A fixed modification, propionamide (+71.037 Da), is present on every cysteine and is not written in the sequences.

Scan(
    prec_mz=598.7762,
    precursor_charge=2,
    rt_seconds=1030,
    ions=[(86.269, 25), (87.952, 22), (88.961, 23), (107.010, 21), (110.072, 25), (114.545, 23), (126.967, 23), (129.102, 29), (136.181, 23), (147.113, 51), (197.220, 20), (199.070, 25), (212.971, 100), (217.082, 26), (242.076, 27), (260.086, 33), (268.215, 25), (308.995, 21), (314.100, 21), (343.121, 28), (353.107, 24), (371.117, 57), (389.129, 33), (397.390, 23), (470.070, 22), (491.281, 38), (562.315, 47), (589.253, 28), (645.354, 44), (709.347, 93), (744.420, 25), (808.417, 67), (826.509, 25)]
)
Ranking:
1. GDSEVM[+15.9949]ASSAVK, probability 0.99
Modified residues: oxidation on M6 | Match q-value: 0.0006 | Observed mass: 1195.538 Da | Order not shown by the fragments: G1-S3, S8-V11
Peak identities: y1-H2O at 129.102 | y1 at 147.113 | b3-H2O at 242.076 | b3 at 260.086 | b4-H2O at 371.117 | b4 at 389.129 | y5 at 491.281 | y6 at 562.315 | y7-CH4SO at 645.354 | y7 at 709.347 | y8-CH4SO at 744.420 | y8 at 808.417

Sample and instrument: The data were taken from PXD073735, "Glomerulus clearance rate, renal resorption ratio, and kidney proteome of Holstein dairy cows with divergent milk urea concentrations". Biological source: Bos taurus. The protein sample was treated with trypsin for digestion. Measured on Q Exactive HF.